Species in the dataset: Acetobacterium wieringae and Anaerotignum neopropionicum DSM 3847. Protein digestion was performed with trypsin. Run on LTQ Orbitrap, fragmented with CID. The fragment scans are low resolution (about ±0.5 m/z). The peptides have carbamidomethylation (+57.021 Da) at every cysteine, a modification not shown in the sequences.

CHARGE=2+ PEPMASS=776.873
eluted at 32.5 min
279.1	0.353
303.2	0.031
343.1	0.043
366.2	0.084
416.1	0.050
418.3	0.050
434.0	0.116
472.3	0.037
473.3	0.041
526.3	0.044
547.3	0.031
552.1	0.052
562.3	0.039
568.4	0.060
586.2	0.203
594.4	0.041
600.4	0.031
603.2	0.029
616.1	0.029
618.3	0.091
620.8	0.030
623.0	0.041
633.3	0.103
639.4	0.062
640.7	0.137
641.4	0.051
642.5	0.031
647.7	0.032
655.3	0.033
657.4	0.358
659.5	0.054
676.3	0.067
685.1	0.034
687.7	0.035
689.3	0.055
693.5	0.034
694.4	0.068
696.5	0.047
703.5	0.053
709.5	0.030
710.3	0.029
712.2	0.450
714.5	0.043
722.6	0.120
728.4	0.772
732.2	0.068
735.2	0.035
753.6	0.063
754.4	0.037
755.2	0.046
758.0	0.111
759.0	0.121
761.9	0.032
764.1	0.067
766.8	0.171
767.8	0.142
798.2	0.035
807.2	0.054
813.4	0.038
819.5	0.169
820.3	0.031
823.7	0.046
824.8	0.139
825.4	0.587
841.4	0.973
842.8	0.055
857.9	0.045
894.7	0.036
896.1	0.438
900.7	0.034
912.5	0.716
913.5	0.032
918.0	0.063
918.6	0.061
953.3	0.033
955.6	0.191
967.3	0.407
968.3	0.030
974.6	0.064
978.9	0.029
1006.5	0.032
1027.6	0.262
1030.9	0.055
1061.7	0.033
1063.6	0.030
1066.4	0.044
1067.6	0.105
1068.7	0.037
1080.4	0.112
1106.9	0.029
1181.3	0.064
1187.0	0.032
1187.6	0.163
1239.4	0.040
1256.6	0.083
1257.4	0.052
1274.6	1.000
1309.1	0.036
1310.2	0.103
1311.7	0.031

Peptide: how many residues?
14 residues in total.

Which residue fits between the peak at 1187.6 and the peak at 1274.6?
The spacing comes out at 87.0. That corresponds to serine (S), residue mass 87.0.

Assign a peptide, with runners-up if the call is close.
* NKETLAALADCSPY (high, 99%)

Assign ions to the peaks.
279.1,y(2)
366.2,y(3)
473.3,b(4)
526.3,y(4)
586.2,b(5)
639.4,b(6)-H2O
657.4,b(6)
712.2,y(6)
728.4,b(7)
807.2,y(7)-H2O
825.4,y(7)
841.4,b(8)
896.1,y(8)
912.5,b(9)
913.5,b(9) isotope
967.3,y(9)
968.3,y(9) isotope
1027.6,b(10)
1080.4,y(10)
1187.6,b(11)
1256.6,b(12)-H2O
1274.6,b(12)

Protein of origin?
Albonoursin synthase (albA_1, A0A1F2PIL0, Acetobacterium wieringae), residues 49 to 62; number of other genes with the same peptide: 1.